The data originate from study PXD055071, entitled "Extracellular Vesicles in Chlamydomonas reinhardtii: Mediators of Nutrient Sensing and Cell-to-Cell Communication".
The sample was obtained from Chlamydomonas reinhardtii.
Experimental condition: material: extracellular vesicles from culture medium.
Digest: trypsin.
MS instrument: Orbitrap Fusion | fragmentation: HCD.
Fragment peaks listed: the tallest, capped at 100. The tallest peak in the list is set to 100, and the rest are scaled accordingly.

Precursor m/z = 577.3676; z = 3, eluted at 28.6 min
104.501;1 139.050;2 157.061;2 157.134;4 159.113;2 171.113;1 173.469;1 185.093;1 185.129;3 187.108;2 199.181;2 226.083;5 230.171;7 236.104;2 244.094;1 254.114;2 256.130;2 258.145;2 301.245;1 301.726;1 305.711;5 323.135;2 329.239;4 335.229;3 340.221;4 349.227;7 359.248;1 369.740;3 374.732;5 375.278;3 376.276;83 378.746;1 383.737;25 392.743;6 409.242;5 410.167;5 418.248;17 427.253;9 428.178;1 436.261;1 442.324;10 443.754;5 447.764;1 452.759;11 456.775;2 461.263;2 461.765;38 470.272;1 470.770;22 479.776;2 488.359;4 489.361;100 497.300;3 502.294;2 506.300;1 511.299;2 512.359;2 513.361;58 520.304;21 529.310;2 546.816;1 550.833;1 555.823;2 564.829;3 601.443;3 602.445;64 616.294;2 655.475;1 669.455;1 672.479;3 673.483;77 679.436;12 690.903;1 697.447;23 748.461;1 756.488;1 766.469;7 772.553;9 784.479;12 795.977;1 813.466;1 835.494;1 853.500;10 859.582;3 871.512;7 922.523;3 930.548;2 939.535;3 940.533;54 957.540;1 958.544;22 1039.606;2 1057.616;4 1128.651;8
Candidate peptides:
1. [TMT6plex]-VIAPSSSSVALLK[TMT6plex]: near certain
PTMs: a TMT 6/10/11-plex tag on the N-terminus and a TMT 6/10/11-plex tag on K13 | Elemental formula: C73[13C]8H142N16[15N]2O22 | Calculated mass: 1729.0755 Da | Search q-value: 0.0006 | Taxon: Chlamydomonas reinhardtii | Observed mass: 1729.081 Da | Order taken from the database: P4-S5
Matched peaks:
m/z 157.134: int IA-CO
m/z 159.113: int SV-CO
m/z 171.113: int VA
m/z 185.093: int PS
m/z 185.129: int IA
m/z 187.108: int SV
m/z 230.171: tag ion
m/z 256.130: int APS
m/z 258.145: int SVA
m/z 301.245: a1
m/z 301.726: y3²⁺
m/z 329.239: b1
m/z 359.248: y1-NH3
m/z 376.276: y1
m/z 442.324: b2
m/z 489.361: y2
m/z 513.361: b3
m/z 602.445: y3
m/z 655.475: y4-H2O
m/z 669.455: a5
m/z 673.483: y4
m/z 679.436: b5-H2O
m/z 697.447: b5
m/z 756.488: a6
m/z 766.469: b6-H2O
m/z 772.553: y5
m/z 784.479: b6
m/z 853.500: b7-H2O
m/z 859.582: y6
m/z 871.512: b7
m/z 930.548: a8
m/z 940.533: b8-H2O
m/z 958.544: b8
m/z 1039.606: b9-H2O
m/z 1057.616: b9
m/z 1128.651: b10